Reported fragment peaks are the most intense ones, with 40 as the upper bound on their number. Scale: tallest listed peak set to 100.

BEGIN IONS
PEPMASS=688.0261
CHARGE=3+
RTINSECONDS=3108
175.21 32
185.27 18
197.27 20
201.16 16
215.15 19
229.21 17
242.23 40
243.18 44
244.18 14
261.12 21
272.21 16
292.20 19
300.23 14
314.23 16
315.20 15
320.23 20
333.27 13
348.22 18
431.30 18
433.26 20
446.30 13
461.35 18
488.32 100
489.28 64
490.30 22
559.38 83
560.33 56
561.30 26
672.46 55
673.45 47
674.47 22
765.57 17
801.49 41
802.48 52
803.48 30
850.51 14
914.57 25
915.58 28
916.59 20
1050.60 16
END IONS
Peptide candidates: {"AAVMEYLAAEVLELAGNAAR": 0.90}
Theoretical neutral mass: 2061.0565 Da
Share of listed intensity explained: 38%
Bond coverage: 9 of 19
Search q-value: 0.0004
Neutral mass: 2061.056 Da
Residues whose order the peaks leave open: A1-V3, M4-Y6, L7-V11, N17-A19
Interpreted peaks: 175.21 y1 | 431.30 y4 | 488.32 y5 | 559.38 y6 | 672.46 y7 | 801.49 y8 | 914.57 y9 | 242.23 b3 | 333.27 b6(2+) | 229.21 y2-NH3 | 300.23 y3-NH3

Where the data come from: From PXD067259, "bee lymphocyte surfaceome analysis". Sampled organism(s): Apis mellifera. Experimental condition: material: hemocytes; extract: cell-surface tryptic shaving peptides. The proteins underwent trypsin digestion. The mass spectrometer used was Orbitrap Exploris 240, with HCD as the fragmentation method. Fragments were measured at unit resolution, so match them within 0.5 m/z.